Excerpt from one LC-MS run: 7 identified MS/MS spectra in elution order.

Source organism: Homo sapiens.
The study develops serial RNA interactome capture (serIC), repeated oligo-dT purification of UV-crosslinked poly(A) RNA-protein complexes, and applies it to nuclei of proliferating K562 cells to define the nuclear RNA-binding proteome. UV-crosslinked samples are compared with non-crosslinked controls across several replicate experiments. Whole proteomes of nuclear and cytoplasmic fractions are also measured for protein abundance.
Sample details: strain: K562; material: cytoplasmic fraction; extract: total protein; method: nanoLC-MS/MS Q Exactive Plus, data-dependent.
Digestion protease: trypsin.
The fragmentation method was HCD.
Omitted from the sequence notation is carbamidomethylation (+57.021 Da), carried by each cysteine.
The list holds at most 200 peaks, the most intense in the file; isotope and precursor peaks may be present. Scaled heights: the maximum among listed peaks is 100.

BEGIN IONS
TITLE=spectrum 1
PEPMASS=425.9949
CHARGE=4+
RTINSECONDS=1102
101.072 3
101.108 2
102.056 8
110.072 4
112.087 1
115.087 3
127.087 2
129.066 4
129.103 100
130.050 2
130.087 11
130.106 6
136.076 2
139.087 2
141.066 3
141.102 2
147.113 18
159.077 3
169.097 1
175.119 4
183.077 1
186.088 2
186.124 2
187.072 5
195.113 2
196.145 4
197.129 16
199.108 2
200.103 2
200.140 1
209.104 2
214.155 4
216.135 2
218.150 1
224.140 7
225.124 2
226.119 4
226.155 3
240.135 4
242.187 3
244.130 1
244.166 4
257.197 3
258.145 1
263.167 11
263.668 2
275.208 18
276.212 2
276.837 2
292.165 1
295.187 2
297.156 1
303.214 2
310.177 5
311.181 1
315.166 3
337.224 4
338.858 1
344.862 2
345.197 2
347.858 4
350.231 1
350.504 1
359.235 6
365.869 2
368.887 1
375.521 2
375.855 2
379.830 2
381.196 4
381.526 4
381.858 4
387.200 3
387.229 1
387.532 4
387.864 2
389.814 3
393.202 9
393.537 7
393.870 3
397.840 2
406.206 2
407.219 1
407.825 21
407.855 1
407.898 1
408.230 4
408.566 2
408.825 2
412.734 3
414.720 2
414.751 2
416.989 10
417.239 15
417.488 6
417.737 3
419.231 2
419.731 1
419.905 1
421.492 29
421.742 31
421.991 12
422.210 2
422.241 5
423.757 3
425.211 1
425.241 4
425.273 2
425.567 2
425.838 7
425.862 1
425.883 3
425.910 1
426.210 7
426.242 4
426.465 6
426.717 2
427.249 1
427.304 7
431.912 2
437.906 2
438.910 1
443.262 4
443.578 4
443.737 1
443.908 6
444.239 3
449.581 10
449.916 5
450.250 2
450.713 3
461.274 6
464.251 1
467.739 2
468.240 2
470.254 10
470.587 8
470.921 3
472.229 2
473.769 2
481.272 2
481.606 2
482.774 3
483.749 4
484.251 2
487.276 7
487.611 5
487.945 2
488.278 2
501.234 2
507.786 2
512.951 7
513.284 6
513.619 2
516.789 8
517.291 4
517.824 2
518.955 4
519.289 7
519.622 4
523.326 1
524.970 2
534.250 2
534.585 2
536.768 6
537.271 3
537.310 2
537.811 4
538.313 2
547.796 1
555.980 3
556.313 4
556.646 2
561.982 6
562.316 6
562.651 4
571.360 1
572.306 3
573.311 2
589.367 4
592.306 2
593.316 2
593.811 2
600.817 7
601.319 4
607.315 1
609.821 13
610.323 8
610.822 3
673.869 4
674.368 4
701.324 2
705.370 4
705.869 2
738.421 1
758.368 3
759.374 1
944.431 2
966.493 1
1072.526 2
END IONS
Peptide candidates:
1. QLIKGEGEEKKADKK	0.99
Modifications: none | Calculated monoisotopic mass: 1699.9468 Da | Intensity explained: 51% | Bond coverage: 11 of 14 | Observed mass: 1699.950 Da
What each peak is: a1 at 101.07 | K immonium at 101.11 | E immonium at 102.06 | y1-H2O at 129.10 | y1-NH3 at 130.09 | y1-H2O isotope at 130.11 | y1 at 147.11 | y5 3+ at 197.13 | a2 at 214.16 | b2-H2O at 224.14 | b2-NH3 at 225.12 | y2-H2O at 257.20 | y2 at 275.21 | y2 isotope at 276.21 | y5 2+ at 295.19 | internal KGE-H2O at 297.16 | internal KGE at 315.17 | b3-H2O at 337.22 | y9 3+ at 344.86 | y9 3+ isotope at 345.20 | y6-H2O 2+ at 350.23 | y6 2+ at 359.24 | y7-H2O 2+ at 414.75 | b8-H2O 2+ at 419.23 | b8-H2O 2+ isotope at 419.73 | precursor-H2O 4+ at 421.49 | precursor-NH3 4+ at 421.74 | precursor-NH3 4+ isotope at 421.99 | precursor-NH3 4+ 2nd isotope at 422.24 | y7 2+ at 423.76 | y4-H2O at 443.26 | y12 3+ at 449.58 | y12 3+ isotope at 449.92 | y12 3+ 2nd isotope at 450.25 | y4 at 461.27 | b9-H2O 2+ at 483.75 | b9-H2O 2+ isotope at 484.25 | y13 3+ at 487.28 | y13 3+ isotope at 487.61 | y13 3+ 2nd isotope at 487.95 | y13 3+ 3rd isotope at 488.28 | y9-H2O 2+ at 507.79 | y9 2+ at 516.79 | y9 2+ isotope at 517.29 | b14 3+ at 518.96 | b14 3+ isotope at 519.29 | b14 3+ 2nd isotope at 519.62 | b5-NH3 at 523.33 | y14 3+ at 524.97 | b10-H2O 2+ at 547.80 | y5-H2O at 571.36 | y10-H2O 2+ at 572.31 | y5 at 589.37 | y11-H2O 2+ at 600.82 | y11-H2O 2+ isotope at 601.32 | y11 2+ at 609.82 | y11 2+ isotope at 610.32 | y11 2+ 2nd isotope at 610.82 | y12 2+ at 673.87 | y12 2+ isotope at 674.37 | b13-NH3 2+ at 705.37 | b13-NH3 2+ isotope at 705.87 | b9-H2O at 966.49

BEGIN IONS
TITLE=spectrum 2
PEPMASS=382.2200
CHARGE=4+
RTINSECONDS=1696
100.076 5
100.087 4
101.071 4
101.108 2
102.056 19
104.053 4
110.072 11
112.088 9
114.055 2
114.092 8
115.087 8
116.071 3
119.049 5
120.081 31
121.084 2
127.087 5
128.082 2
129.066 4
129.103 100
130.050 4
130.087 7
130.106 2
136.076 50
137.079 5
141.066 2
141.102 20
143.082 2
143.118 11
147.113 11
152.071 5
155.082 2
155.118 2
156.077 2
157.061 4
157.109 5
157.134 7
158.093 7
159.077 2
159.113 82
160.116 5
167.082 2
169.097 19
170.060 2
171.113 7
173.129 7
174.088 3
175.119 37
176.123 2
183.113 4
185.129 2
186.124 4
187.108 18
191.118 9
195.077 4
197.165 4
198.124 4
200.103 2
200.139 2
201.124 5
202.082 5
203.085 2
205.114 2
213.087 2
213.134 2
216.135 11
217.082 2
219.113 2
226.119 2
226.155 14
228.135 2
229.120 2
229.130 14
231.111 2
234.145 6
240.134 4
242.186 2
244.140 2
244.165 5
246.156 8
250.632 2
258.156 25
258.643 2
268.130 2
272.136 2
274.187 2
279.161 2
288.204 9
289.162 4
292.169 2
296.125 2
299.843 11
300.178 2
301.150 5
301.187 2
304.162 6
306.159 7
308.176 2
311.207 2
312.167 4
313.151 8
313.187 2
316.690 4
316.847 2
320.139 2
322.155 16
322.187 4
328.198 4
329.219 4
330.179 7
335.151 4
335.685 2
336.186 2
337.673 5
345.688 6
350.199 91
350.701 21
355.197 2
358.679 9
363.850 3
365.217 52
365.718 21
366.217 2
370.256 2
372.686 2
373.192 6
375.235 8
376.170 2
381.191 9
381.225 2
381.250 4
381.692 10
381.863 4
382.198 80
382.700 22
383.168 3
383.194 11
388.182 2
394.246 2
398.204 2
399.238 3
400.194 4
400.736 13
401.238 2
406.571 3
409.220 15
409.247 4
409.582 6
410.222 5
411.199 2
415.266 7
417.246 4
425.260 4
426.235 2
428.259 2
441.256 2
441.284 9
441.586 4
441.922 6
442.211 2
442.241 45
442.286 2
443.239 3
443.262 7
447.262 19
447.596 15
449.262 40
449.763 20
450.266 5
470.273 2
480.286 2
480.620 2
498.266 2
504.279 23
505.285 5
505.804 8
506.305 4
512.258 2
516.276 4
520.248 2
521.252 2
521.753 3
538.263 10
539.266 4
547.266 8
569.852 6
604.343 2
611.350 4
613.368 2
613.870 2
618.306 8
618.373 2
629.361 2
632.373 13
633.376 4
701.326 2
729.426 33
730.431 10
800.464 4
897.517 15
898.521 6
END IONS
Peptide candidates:
1. SVNSKIPAPKESLR	0.90
Modifications: none | Calculated monoisotopic mass: 1524.8624 Da | Intensity explained: 37% | Bond coverage: 13 of 13 | Observed mass: 1524.851 Da
What each peak is: K immonium at 101.11 | E immonium at 102.06 | R-NH3 immonium at 112.09 | y1-H2O at 157.11 | y1-NH3 at 158.09 | a2 at 159.11 | a2 isotope at 160.12 | b2-H2O at 169.10 | y1 at 175.12 | y1 isotope at 176.12 | b2 at 187.11 | b5 2+ at 258.64 | y2 at 288.20 | y8 3+ at 299.84 | y8 3+ isotope at 300.18 | b3 at 301.15 | y5-NH3 2+ at 308.18 | internal SKI-H2O at 311.21 | internal NSK-H2O at 312.17 | y5 2+ at 316.69 | internal SKI at 329.22 | internal NSK at 330.18 | b7-NH3 2+ at 355.20 | y6 2+ at 365.22 | y6 2+ isotope at 365.72 | y6 2+ 2nd isotope at 366.22 | y3 at 375.24 | b4 at 388.18 | internal PAPK at 394.25 | y7 2+ at 400.74 | y7 2+ isotope at 401.24 | y11 3+ at 409.25 | internal APKE at 426.24 | internal NSKI at 443.26 | y12 3+ at 447.26 | y12 3+ isotope at 447.60 | y8 2+ at 449.26 | y8 2+ isotope at 449.76 | y8 2+ 2nd isotope at 450.27 | y13 3+ at 480.29 | y13 3+ isotope at 480.62 | b5-H2O at 498.27 | y4 at 504.28 | y4 isotope at 505.29 | y9 2+ at 505.80 | y9 2+ isotope at 506.31 | b5 at 516.28 | y10 2+ at 569.85 | b6-H2O at 611.35 | y11 2+ at 613.37 | y11 2+ isotope at 613.87 | b6 at 629.36 | y5 at 632.37 | y5 isotope at 633.38 | y6 at 729.43 | y6 isotope at 730.43 | y7 at 800.46 | y8 at 897.52 | y8 isotope at 898.52

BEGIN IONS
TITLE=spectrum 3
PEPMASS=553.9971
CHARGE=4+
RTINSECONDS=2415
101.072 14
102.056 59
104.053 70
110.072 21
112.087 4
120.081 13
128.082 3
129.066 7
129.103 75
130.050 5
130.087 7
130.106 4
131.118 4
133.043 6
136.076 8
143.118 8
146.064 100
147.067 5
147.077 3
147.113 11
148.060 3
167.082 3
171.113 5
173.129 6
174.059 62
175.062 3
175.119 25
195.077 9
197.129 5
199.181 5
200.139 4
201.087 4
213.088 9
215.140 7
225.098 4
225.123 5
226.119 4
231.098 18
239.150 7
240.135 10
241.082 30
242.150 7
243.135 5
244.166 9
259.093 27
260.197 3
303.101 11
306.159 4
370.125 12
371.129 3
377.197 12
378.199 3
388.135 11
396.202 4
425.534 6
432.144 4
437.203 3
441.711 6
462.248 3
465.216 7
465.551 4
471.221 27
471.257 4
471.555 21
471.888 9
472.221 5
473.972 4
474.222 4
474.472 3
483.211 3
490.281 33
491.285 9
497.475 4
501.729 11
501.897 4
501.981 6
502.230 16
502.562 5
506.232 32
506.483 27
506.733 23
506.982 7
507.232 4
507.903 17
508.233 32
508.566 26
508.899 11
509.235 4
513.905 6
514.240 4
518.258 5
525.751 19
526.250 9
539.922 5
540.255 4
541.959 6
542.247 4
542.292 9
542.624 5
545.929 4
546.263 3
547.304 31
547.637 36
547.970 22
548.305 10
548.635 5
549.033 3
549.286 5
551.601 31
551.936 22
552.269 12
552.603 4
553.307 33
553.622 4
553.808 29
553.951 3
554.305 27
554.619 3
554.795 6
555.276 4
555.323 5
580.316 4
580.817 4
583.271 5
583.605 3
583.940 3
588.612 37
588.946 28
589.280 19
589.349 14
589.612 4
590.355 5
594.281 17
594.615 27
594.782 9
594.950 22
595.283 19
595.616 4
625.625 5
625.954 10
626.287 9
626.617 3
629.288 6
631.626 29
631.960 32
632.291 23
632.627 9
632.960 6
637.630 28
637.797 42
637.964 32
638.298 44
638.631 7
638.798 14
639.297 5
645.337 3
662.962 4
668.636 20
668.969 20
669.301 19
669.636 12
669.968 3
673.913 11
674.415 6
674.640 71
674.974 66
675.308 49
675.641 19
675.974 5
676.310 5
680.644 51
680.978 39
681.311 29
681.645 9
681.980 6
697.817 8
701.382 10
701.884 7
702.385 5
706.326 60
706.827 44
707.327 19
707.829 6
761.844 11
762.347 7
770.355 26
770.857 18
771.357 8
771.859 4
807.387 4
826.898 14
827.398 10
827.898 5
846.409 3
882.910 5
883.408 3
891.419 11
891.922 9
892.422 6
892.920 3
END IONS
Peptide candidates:
1. (ac)-MEEELQHSHCVNCVSRR	0.99
Modifications: acetylation on the N-terminus | Calculated monoisotopic mass: 2211.9572 Da | Intensity explained: 48% | Bond coverage: 11 of 16 | Observed mass: 2211.959 Da
What each peak is: Q immonium at 101.07 | E immonium at 102.06 | M immonium at 104.05 | H immonium at 110.07 | R-NH3 immonium at 112.09 | C(cam) immonium at 133.04 | a1 at 146.06 | a1 isotope at 147.07 | b1 at 174.06 | b1 isotope at 175.06 | y1 at 175.12 | internal EL-CO at 215.14 | internal HS at 225.10 | internal EL-H2O at 225.12 | internal EE-CO at 231.10 | internal EE-H2O at 241.08 | internal LQ at 242.15 | internal EL at 243.14 | internal EE at 259.09 | b2 at 303.10 | internal EEE-H2O at 370.13 | internal EEE-H2O isotope at 371.13 | internal EEE at 388.14 | y6 2+ at 396.20 | y10 3+ at 425.53 | b3 at 432.14 | y11 3+ at 471.22 | y11 3+ isotope at 471.56 | y11 3+ 2nd isotope at 471.89 | y11 3+ 3rd isotope at 472.22 | y12 3+ at 513.91 | y12 3+ isotope at 514.24 | y8 2+ at 525.75 | y8 2+ isotope at 526.25 | y13 3+ at 551.60 | y13 3+ isotope at 551.94 | y13 3+ 2nd isotope at 552.27 | y13 3+ 3rd isotope at 552.60 | y9 2+ at 594.28 | y14 3+ at 594.62 | y9 2+ isotope at 594.78 | y14 3+ isotope at 594.95 | y14 3+ 2nd isotope at 595.28 | y14 3+ 3rd isotope at 595.62 | y10-NH3 2+ at 629.29 | y15 3+ at 637.63 | y10 2+ at 637.80 | y15 3+ isotope at 637.96 | y15 3+ 2nd isotope at 638.30 | y15 3+ 3rd isotope at 638.63 | y16 3+ at 680.64 | y16 3+ isotope at 680.98 | y16 3+ 2nd isotope at 681.31 | y16 3+ 3rd isotope at 681.65 | y11-NH3 2+ at 697.82 | y11 2+ at 706.33 | y11 2+ isotope at 706.83 | y11 2+ 2nd isotope at 707.33 | y11 2+ 3rd isotope at 707.83 | y12-NH3 2+ at 761.84 | y12-NH3 2+ isotope at 762.35 | y12 2+ at 770.36 | y12 2+ isotope at 770.86 | y12 2+ 2nd isotope at 771.36 | y12 2+ 3rd isotope at 771.86 | y13 2+ at 826.90 | y13 2+ isotope at 827.40 | y13 2+ 2nd isotope at 827.90 | y14-NH3 2+ at 882.91 | y14-NH3 2+ isotope at 883.41 | y14 2+ at 891.42 | y14 2+ isotope at 891.92 | y14 2+ 2nd isotope at 892.42 | y14 2+ 3rd isotope at 892.92

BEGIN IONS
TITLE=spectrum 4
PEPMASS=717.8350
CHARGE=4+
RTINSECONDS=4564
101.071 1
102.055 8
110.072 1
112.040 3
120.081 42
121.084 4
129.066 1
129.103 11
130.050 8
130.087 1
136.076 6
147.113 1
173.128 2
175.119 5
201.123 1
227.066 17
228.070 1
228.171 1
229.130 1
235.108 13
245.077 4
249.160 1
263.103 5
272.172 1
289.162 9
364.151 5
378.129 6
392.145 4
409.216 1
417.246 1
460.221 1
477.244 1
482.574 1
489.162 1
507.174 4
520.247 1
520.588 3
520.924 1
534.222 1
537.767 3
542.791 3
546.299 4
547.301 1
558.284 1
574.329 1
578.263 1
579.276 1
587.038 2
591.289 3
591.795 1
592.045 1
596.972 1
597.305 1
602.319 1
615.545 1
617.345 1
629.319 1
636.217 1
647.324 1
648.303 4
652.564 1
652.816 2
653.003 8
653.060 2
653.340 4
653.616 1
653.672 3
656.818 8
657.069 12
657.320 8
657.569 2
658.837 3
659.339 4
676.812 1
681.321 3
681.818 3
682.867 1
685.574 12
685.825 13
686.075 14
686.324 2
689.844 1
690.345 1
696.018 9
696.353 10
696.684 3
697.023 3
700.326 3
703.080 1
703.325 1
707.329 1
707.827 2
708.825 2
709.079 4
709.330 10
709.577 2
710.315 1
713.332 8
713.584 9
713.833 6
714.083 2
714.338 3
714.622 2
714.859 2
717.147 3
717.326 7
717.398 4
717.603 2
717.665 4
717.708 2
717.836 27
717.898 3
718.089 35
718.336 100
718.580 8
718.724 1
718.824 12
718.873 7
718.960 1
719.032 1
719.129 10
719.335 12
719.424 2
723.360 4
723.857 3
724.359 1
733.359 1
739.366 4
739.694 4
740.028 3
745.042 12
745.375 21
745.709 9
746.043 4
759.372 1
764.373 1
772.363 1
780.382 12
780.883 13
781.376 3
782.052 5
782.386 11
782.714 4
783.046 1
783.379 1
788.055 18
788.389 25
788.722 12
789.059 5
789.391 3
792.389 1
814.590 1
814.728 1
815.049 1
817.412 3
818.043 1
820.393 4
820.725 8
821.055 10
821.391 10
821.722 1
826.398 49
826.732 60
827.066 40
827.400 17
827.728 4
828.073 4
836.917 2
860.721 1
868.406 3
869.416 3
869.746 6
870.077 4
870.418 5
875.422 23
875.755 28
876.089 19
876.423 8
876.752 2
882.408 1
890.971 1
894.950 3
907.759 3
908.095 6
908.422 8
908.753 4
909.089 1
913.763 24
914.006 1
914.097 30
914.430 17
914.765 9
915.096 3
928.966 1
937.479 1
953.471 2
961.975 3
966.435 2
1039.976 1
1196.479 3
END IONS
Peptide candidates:
1. (ac)-SDFDEFERQLNENKQERDKENR	0.99
Modifications: acetylation on the N-terminus | Calculated monoisotopic mass: 2867.3070 Da | Intensity explained: 74% | Bond coverage: 16 of 21 | Observed mass: 2867.311 Da
What each peak is: Q immonium at 101.07 | a1 at 102.06 | F immonium at 120.08 | F immonium isotope at 121.08 | b1 at 130.05 | y1 at 175.12 | b2-H2O at 227.07 | b2-H2O isotope at 228.07 | internal DF-CO at 235.11 | b2 at 245.08 | internal DF at 263.10 | y2 at 289.16 | a3 at 364.15 | internal DFD at 378.13 | b3 at 392.15 | y6 2+ at 409.22 | y11 3+ at 482.57 | b4-H2O at 489.16 | b4 at 507.17 | y12 3+ at 520.59 | y12 3+ isotope at 520.92 | y8 2+ at 537.77 | y4 at 546.30 | y4 isotope at 547.30 | y13 3+ at 558.28 | b5 at 636.22 | y15 3+ at 653.00 | y15 3+ isotope at 653.34 | y15 3+ 2nd isotope at 653.67 | y20 4+ at 656.82 | y20 4+ isotope at 657.07 | y20 4+ 2nd isotope at 657.32 | y20 4+ 3rd isotope at 657.57 | y10 2+ at 658.84 | y10 2+ isotope at 659.34 | y21 4+ at 685.57 | y21 4+ isotope at 685.83 | y21 4+ 2nd isotope at 686.08 | y21 4+ 3rd isotope at 686.32 | y16 3+ at 696.02 | y16 3+ isotope at 696.35 | y16 3+ 2nd isotope at 696.68 | y16 3+ 3rd isotope at 697.02 | precursor-H2O 4+ at 713.33 | precursor-NH3 4+ at 713.58 | precursor-NH3 4+ isotope at 713.83 | precursor-NH3 4+ 2nd isotope at 714.08 | precursor-NH3 4+ 3rd isotope at 714.34 | precursor 4+ at 717.84 | precursor 4+ isotope at 718.09 | precursor 4+ 2nd isotope at 718.34 | precursor 4+ 3rd isotope at 718.58 | y11 2+ at 723.36 | y11 2+ isotope at 723.86 | y11 2+ 2nd isotope at 724.36 | y17 3+ at 745.04 | y17 3+ isotope at 745.38 | y17 3+ 2nd isotope at 745.71 | y17 3+ 3rd isotope at 746.04 | y12 2+ at 780.38 | y12 2+ isotope at 780.88 | y18 3+ at 788.06 | y18 3+ isotope at 788.39 | y18 3+ 2nd isotope at 788.72 | y18 3+ 3rd isotope at 789.06 | y19 3+ at 826.40 | y19 3+ isotope at 826.73 | y19 3+ 2nd isotope at 827.07 | y19 3+ 3rd isotope at 827.40 | y13 2+ at 836.92 | b20 3+ at 860.72 | y20 3+ at 875.42 | y20 3+ isotope at 875.76 | y20 3+ 2nd isotope at 876.09 | y20 3+ 3rd isotope at 876.42 | y21 3+ at 913.76 | y21 3+ isotope at 914.10 | y21 3+ 2nd isotope at 914.43 | y21 3+ 3rd isotope at 914.77 | b9 at 1196.48

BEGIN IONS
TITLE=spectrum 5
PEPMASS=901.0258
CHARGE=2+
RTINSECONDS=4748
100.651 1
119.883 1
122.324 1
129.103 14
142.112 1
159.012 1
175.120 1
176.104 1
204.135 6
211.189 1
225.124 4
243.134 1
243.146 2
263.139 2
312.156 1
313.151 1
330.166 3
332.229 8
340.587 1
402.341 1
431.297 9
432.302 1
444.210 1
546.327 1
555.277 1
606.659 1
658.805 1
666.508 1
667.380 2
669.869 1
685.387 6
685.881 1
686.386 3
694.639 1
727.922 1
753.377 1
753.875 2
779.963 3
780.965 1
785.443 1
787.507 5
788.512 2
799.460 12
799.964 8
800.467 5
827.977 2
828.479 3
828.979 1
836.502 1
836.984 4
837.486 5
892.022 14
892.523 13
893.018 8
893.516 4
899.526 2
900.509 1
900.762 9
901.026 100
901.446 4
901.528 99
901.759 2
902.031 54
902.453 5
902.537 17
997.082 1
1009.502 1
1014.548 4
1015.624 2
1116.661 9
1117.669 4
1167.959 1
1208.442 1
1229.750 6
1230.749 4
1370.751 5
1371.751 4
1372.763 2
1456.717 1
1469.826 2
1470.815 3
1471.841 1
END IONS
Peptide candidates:
1. (ac)-SLSNKLTLDKLDVKGK	0.99
Modifications: acetylation on the N-terminus | Calculated monoisotopic mass: 1800.0357 Da | Intensity explained: 88% | Bond coverage: 13 of 15 | Observed mass: 1800.037 Da
What each peak is: y1-H2O at 129.10 | y2 at 204.14 | b2-H2O at 225.12 | b2 at 243.13 | internal NK at 243.15 | b3-H2O at 312.16 | b3 at 330.17 | y3 at 332.23 | y4 at 431.30 | y4 isotope at 432.30 | b4 at 444.21 | y5 at 546.33 | b5-NH3 at 555.28 | b6-H2O at 667.38 | b6 at 685.39 | b6 isotope at 686.39 | y14 2+ at 779.96 | y7 at 787.51 | y7 isotope at 788.51 | b14 2+ at 799.46 | b14 2+ isotope at 799.96 | b14 2+ 2nd isotope at 800.47 | b15 2+ at 827.98 | b15 2+ isotope at 828.48 | b15 2+ 2nd isotope at 828.98 | y15 2+ at 836.50 | precursor-H2O 2+ at 892.02 | precursor-H2O 2+ isotope at 892.52 | precursor-H2O 2+ 2nd isotope at 893.02 | precursor-H2O 2+ 3rd isotope at 893.52 | precursor 2+ at 901.03 | precursor 2+ isotope at 901.53 | precursor 2+ 2nd isotope at 902.03 | precursor 2+ 3rd isotope at 902.54 | b9 at 1014.55 | y9 at 1015.62 | y10 at 1116.66 | y10 isotope at 1117.67 | y11 at 1229.75 | y11 isotope at 1230.75 | b12 at 1370.75 | b12 isotope at 1371.75 | b12 2nd isotope at 1372.76 | b13 at 1469.83

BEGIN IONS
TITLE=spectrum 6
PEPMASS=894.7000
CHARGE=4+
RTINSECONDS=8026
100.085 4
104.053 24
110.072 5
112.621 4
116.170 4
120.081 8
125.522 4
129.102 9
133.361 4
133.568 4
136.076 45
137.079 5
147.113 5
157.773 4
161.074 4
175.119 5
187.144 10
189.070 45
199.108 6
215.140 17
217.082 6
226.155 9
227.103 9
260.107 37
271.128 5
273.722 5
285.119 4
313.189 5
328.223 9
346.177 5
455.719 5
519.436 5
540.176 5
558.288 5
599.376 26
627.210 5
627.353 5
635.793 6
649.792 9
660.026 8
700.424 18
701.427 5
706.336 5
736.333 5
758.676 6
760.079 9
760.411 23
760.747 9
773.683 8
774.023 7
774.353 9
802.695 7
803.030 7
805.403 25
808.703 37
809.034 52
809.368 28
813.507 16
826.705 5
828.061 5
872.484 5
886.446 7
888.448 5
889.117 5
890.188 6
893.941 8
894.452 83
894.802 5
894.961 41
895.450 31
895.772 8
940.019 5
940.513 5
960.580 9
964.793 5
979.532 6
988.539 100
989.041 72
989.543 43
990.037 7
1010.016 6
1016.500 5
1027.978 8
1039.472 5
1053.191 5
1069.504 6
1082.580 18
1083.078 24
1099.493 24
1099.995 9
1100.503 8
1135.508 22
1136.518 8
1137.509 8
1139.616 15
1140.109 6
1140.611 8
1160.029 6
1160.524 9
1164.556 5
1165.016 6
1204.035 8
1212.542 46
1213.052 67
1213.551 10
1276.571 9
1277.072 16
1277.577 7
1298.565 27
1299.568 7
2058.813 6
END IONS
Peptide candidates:
1. DTCYSPKPSVYLSTPSSASKANTTAFLTPLEIK with an M+1 precursor	0.90
Modifications: only the fixed ones | Calculated monoisotopic mass: 3573.7913 Da | Intensity explained: 40% | Bond coverage: 13 of 32 | Observed mass: 3574.771 Da (M+1 peak)
What each peak is: F immonium at 120.08 | y1-H2O at 129.10 | Y immonium at 136.08 | Y immonium isotope at 137.08 | y1 at 147.11 | b2 at 217.08 | internal SPK at 313.19 | b4 at 540.18 | internal PSSASK at 558.29 | y5 at 599.38 | b5 at 627.21 | b11 2+ at 649.79 | y6 at 700.42 | y6 isotope at 701.43 | b12 2+ at 706.34 | y7 at 813.51 | precursor 4+ at 894.45 | y18 2+ at 940.02 | y18 2+ isotope at 940.51 | y8 at 960.58 | y19-H2O 2+ at 979.53 | y19 2+ at 988.54 | y19 2+ isotope at 989.04 | y19 2+ 2nd isotope at 989.54 | y19 2+ 3rd isotope at 990.04 | y21 2+ at 1082.58 | y21 2+ isotope at 1083.08 | b10 at 1135.51 | b10 isotope at 1136.52 | b11 at 1298.57 | b11 isotope at 1299.57

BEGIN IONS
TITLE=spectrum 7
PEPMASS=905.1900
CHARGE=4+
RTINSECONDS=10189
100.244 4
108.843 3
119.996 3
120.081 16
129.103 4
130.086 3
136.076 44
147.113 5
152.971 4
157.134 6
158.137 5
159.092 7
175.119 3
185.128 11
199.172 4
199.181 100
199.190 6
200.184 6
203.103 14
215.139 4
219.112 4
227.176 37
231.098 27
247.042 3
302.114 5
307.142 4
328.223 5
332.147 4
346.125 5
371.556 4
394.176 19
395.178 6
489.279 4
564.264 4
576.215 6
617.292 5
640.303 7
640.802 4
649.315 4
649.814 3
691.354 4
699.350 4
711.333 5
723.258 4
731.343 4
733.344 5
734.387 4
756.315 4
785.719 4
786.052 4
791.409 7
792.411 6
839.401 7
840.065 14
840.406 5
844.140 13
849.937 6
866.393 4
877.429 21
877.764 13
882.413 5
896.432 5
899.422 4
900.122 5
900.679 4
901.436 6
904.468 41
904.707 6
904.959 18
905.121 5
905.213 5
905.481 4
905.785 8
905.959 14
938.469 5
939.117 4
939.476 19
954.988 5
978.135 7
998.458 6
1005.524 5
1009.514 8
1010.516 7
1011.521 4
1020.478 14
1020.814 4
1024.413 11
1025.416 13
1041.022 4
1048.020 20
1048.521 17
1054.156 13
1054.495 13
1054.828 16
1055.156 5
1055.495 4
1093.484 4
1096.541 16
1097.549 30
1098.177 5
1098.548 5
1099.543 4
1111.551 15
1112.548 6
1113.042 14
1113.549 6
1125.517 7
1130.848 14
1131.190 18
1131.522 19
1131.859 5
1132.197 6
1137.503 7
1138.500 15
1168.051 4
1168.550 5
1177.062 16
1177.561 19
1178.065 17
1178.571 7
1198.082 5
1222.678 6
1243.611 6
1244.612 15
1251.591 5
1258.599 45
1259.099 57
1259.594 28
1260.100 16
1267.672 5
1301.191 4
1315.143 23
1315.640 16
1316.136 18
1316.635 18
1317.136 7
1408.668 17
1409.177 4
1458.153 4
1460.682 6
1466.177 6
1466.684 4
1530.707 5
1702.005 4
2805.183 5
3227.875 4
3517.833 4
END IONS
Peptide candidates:
1. LLTETEDWLYEEGEDQAKQAYVDKLEELMK with an M+1 precursor	0.90
Modifications: none | Calculated monoisotopic mass: 3615.7178 Da | Intensity explained: 47% | Bond coverage: 14 of 29 | Observed mass: 3616.731 Da (M+1 peak)
What each peak is: y1-H2O at 129.10 | y1-NH3 at 130.09 | Y immonium at 136.08 | y1 at 147.11 | W immonium at 159.09 | a2 at 199.18 | a2 isotope at 200.18 | b2 at 227.18 | b3 at 328.22 | internal TET at 332.15 | internal TED at 346.13 | y5 at 649.32 | y21 3+ at 839.40 | precursor-NH3 4+ at 900.68 | y23 3+ at 939.12 | y16 2+ at 954.99 | y8 at 1005.52 | y25 3+ at 1020.48 | y25 3+ isotope at 1020.81 | y18 2+ at 1048.02 | y18 2+ isotope at 1048.52 | y26 3+ at 1054.16 | y26 3+ isotope at 1054.50 | y26 3+ 2nd isotope at 1054.83 | y26 3+ 3rd isotope at 1055.16 | y28 3+ at 1130.85 | y28 3+ isotope at 1131.19 | y28 3+ 2nd isotope at 1131.52 | y28 3+ 3rd isotope at 1131.86 | y20-H2O 2+ at 1168.05 | y20-H2O 2+ isotope at 1168.55 | y20 2+ at 1177.06 | y20 2+ isotope at 1177.56 | y20 2+ 2nd isotope at 1178.07 | y20 2+ 3rd isotope at 1178.57 | y21 2+ at 1258.60 | y21 2+ isotope at 1259.10 | y21 2+ 2nd isotope at 1259.59 | y21 2+ 3rd isotope at 1260.10 | y10 at 1267.67 | y22 2+ at 1315.14 | y22 2+ isotope at 1315.64 | y22 2+ 2nd isotope at 1316.14 | y22 2+ 3rd isotope at 1316.64